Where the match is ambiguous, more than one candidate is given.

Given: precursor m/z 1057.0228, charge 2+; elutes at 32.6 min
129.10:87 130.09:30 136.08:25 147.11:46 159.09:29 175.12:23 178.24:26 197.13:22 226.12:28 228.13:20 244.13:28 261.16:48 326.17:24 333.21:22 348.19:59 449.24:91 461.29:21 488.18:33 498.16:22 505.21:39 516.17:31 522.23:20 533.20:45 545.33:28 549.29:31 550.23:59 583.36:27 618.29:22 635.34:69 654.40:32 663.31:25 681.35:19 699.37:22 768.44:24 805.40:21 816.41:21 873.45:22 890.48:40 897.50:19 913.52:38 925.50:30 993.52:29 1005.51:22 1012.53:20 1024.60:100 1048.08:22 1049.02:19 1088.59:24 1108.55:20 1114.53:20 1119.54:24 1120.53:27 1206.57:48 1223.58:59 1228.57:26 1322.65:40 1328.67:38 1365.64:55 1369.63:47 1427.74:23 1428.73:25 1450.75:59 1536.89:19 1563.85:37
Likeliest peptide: TGNNYLKVDDSGTISVTSNK
Confidence in the match: very high
Modified residues: none
Theoretical neutral mass: 2112.0335 Da
Precursor mass error: -1.2 ppm
Matched intensity: 46%
Bond coverage: 12 of 19
Measured neutral mass: 2112.031 Da
Order taken from the database: T1-Y5, S11-T13, S15-V16
Marked peaks:
ion	m/z
y1-H2O	129.10
y1-NH3	130.09
immonium Y	136.08
y1	147.11
y2-NH3	244.13
y2	261.16
y3	348.19
y4	449.24
a5	522.23
b5-NH3	533.20
b5	550.23
y6	635.34
b6	663.31
b8-NH3	873.45
b8	890.48
y10	993.52
b9	1005.51
y11	1108.55
b10	1120.53
y12	1223.58
y13	1322.65
b13	1365.64
y14	1450.75

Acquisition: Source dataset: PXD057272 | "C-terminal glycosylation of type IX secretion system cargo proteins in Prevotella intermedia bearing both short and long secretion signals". Sampled organism(s): Prevotella intermedia ATCC 25611 = DSM 20706. Experimental condition: strain: ATCC 25611; medium: brain-heart infusion and tryptic soy broth with hemin, vitamin K and cysteine; time: 24 h growth. Protease used: trypsin. MS/MS acquired on Orbitrap Fusion Lumos.